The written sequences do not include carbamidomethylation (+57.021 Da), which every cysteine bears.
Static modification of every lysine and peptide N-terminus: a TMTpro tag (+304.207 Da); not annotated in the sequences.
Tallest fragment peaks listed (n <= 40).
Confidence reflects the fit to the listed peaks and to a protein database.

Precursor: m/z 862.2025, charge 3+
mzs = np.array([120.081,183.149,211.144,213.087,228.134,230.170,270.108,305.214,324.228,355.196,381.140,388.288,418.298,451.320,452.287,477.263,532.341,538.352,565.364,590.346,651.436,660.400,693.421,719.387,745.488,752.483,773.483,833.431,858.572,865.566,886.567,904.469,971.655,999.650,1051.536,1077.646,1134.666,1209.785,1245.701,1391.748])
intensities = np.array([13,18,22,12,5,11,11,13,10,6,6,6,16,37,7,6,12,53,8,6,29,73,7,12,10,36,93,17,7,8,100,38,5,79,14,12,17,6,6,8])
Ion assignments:
mz,ion
451.320,y1
538.352,y2
651.436,y3
752.483,y4
865.566,y5
1077.646,y7
1134.666,y8
418.298,b1
532.341,b2
660.400,b3
773.483,b4
886.567,b5
999.650,b6
1209.785,b8
1245.701,y9-NH3
745.488,a4
858.572,a5
971.655,a6
183.149,internal LP-CO
211.144,internal LP
213.087,internal PD
270.108,internal GPD
324.228,internal LLP
452.287,internal PLLQ
305.214,tag ion
Possible identities: {"LNQLLLPLLQGPDITLSK": 0.99}
PTMs: only the fixed ones | Chemical formula: C107[13C]14H208N24[15N]4O32 | Monoisotopic mass: 2583.5861 Da | Precursor error: -0.1 ppm | Bond coverage: 14 of 17 | Species: Mus musculus | Residues the ladder does not order: P7-L8, L9-Q10, P12-D13

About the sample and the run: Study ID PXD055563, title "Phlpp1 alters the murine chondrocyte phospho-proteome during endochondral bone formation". Species: Mus musculus. Recorded for this sample: material: chondrocytes; extract: total protein (unenriched); fraction: 07. Digested with trypsin. Instrument for these spectra: Orbitrap Fusion Lumos.